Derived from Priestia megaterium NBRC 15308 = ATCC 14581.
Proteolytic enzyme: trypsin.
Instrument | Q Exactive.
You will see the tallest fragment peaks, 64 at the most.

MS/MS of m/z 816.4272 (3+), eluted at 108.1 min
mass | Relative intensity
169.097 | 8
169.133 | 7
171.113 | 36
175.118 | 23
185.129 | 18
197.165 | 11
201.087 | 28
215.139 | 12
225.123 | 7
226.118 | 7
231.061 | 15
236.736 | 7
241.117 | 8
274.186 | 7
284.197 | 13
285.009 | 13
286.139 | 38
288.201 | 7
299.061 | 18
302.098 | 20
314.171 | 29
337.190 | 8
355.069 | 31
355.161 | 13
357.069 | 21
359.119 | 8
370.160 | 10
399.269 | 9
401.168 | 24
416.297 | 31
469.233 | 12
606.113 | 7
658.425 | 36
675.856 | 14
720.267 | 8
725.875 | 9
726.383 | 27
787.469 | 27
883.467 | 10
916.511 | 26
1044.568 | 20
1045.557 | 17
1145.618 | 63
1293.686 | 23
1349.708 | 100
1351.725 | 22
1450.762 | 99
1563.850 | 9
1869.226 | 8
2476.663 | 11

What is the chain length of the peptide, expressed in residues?
Number of residues: 22.

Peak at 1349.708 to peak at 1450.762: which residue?
The gap comes to 101.054. The residue that fits is threonine (T), residue mass 101.048.

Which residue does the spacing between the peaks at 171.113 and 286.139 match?
Measured gap 115.026 versus residue mass 115.027: a match to aspartate (D).

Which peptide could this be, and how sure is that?
GLDDAVIAELTGFTQEEIEKLR - 99%

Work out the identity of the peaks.
b2 (171.11); y1 (175.12); int IA (185.13); int AE (201.09); int LT (215.14); int DD (231.06); int AVI (284.20); b3 (286.14); y2 (288.20); int DDA (302.10); int IAE (314.17); y3-17 (399.27); b4 (401.17); y3 (416.30); y5 (658.43); y12^2+ (725.88); y6 (787.47); y7 (916.51); y8 (1044.57); y9 (1145.62); y11 (1349.71); y12 (1450.76); y13 (1563.85)

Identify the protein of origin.
Transposase (BG04_5855, A0A0B6AQH9), residues 269 to 290.

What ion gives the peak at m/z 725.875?
The peak at m/z 725.875 is the ion y12^2+, which here means the last 12 residues (TGFTQEEIEKLR), charge 2+.

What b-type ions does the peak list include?
b2, b3 and b4.

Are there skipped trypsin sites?
1, namely after K20.